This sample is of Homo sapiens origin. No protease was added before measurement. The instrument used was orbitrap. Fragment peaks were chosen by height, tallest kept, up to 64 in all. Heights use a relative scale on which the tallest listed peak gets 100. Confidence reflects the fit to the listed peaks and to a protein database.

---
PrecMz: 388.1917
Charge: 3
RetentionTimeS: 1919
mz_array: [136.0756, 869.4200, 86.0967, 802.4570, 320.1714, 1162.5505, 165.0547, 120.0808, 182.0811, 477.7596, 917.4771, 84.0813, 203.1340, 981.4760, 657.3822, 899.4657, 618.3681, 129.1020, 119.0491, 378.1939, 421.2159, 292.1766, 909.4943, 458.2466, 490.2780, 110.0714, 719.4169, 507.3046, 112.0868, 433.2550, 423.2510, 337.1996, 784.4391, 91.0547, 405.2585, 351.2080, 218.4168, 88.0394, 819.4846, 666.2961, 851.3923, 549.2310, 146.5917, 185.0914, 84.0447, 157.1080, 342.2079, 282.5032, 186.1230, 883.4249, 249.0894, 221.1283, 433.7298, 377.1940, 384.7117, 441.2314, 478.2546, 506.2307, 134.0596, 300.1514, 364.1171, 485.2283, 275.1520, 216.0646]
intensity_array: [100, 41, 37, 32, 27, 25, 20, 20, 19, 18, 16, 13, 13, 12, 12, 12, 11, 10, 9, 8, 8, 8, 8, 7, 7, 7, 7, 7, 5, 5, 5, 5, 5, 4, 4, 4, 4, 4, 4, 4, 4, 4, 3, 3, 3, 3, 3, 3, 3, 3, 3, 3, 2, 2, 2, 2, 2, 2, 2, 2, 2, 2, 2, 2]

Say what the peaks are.
182.0811 → y1
320.1714 → b2
433.2550 → b3
490.2780 → b4
618.3681 → b5
719.4169 → b6
433.7298 → b7 2+
981.4760 → b8
351.2080 → b6-H2O 2+
802.4570 → b7-CH4SO
917.4771 → b8-CH4SO
292.1766 → a2
405.2585 → a3
1162.5505 → parent
364.1171 → int(TM[Oxidation]D)
84.0813 → immonium K-NH3
86.0967 → immonium L/I
88.0394 → immonium D
112.0868 → immonium R-NH3
136.0756 → immonium Y

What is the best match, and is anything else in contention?
1. RYIGKTM[Oxidation]DY (99%)

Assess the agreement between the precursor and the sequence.
m/z calculated: 388.1902. Resulting error: +3.8 ppm.